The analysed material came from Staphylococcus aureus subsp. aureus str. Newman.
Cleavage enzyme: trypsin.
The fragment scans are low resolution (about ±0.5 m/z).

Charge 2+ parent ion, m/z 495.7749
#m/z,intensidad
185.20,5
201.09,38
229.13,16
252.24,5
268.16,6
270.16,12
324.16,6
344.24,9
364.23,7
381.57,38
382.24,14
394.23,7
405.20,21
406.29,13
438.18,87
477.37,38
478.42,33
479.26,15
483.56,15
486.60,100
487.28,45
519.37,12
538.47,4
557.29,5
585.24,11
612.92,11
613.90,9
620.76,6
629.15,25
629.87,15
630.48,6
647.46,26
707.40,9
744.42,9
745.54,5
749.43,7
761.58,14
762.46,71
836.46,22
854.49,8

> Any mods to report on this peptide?
Yes, as follows: a heavy SILAC label on K6 and a heavy SILAC label on K8.

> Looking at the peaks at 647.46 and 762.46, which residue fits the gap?
The spacing comes out at 115.00. That corresponds to aspartate (D), residue mass 115.03.

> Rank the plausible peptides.
DLDQIK[Label:13C(6)15N(2)]DK[Label:13C(6)15N(2)] (99%)

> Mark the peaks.
486.60: precursor-18^2
438.18: y7^2
762.46: y6
381.57: y6^2
201.09: a2
647.46: y5
836.46: b7
229.13: b2
406.29: y3
519.37: y4
270.16: y2
585.24: b5
744.42: y6-18
344.24: b3
630.48: y5-17
324.16: y5^2
745.54: y6-18 iso1
557.29: a5
252.24: y2-18

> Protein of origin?
Staphopain B (sspB, P0C1S6), residues 145 to 152; the same sequence is also encoded elsewhere (other genes: 2).